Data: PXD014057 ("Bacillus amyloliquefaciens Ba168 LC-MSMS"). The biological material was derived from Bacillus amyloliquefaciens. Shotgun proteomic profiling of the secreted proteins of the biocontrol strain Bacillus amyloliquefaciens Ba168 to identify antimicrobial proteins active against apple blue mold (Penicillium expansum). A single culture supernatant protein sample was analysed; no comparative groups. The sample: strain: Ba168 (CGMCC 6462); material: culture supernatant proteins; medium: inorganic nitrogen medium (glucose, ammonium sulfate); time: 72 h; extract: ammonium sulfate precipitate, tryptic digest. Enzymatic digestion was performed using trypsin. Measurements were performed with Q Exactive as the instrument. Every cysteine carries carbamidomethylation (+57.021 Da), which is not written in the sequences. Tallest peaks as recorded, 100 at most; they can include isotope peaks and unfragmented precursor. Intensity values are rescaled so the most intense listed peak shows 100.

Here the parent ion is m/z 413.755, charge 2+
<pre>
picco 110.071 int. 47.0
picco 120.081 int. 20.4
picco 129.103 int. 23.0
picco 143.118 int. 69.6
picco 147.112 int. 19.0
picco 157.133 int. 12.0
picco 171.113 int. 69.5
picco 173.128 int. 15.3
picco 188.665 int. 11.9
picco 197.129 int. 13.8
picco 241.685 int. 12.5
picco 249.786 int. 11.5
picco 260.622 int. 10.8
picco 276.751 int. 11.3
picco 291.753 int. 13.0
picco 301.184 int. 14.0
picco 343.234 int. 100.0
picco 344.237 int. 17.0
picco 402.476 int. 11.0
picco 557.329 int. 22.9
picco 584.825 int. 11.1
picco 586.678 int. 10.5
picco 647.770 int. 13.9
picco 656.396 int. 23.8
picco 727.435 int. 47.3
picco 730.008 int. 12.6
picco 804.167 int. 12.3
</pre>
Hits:
1. VAVVDPVK (99%)
Elemental formula: C38H67N9O11 | Intensity explained: 62% | Cleavages seen: 5 of 7 | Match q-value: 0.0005 | Protein: N5-carboxyaminoimidazole ribonucleotide synthase (purK, A0AAP7N646) | Position in protein: 49-56 | Observed mass: 825.495 Da | Residues the ladder does not order: V4-D5, P6-V7
Peak labels:
y1-H2O: 129.103
a2: 143.118
y1: 147.112
b2: 171.113
int. PV: 197.129
y3: 343.234
y3 M+1: 344.237
y5: 557.329
y6: 656.396
y7: 727.435